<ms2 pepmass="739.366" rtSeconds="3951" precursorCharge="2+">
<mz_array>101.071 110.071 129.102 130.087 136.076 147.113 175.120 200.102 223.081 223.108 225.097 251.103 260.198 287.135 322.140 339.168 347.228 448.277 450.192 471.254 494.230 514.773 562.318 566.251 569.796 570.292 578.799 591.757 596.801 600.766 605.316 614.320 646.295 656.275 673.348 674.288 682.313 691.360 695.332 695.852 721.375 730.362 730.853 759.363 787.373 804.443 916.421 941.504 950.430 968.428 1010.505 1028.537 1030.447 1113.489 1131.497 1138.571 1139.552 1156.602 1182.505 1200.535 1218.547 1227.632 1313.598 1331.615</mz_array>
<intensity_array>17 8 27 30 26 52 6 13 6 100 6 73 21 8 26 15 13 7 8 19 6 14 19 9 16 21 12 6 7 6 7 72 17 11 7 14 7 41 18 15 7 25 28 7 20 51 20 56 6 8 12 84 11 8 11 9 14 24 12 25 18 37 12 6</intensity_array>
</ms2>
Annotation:
m/z 147.113: y1 +K
m/z 260.198: y2 +I
m/z 347.228: y3 +S
m/z 448.277: y4 +T
m/z 562.318: y5 +N
m/z 691.360: y6 +E
m/z 804.443: y7 +L
m/z 941.504: y8 +H
m/z 471.254: y8^2
m/z 1028.537: y9 +S
m/z 514.773: y9^2
m/z 1156.602: y10 +Q
m/z 578.799: y10^2
m/z 1227.632: y11 +A
m/z 614.320: y11^2
m/z 695.852: y12^2 +Y
m/z 251.103: b2 +SY
m/z 322.140: b3 +A
m/z 450.192: b4 +Q
m/z 674.288: b6 +SH
m/z 787.373: b7 +L
m/z 916.421: b8 +E
m/z 1030.447: b9 +N
m/z 1131.497: b10 +T
m/z 566.251: b10^2
m/z 1218.547: b11 +S
m/z 1331.615: b12 +I
m/z 129.102: y1-H2O
m/z 130.087: y1-NH3
m/z 673.348: y6-H2O
m/z 1138.571: y10-H2O
m/z 569.796: y10-H2O^2
m/z 570.292: y10-NH3^2
m/z 605.316: y11-H2O^2
m/z 656.275: b6-H2O
m/z 1113.489: b10-H2O
m/z 1200.535: b11-H2O
m/z 600.766: b11-H2O^2
m/z 1313.598: b12-H2O
m/z 223.108: a2
m/z 646.295: a6
m/z 730.362: prec-H2O^2
m/z 730.853: prec-NH3^2
m/z 200.102: internal-AQ
m/z 225.097: internal-SH
m/z 287.135: internal-AQS
m/z 101.071: immonium Q
m/z 110.071: immonium H
m/z 136.076: immonium Y
Leading candidate: SYAQSHLENTSIK (prob. 99%)
Modified residues: none | Bonds covered: 12 of 12 | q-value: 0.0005 | Organism: Saccharomyces cerevisiae | Observed mass: 1476.717 Da | Order taken from the database: none

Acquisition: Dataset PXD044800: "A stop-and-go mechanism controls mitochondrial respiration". Species of origin: Saccharomyces cerevisiae. The sample: material: mitochondria. The sample was digested using trypsin. Acquired on Orbitrap Exploris 480.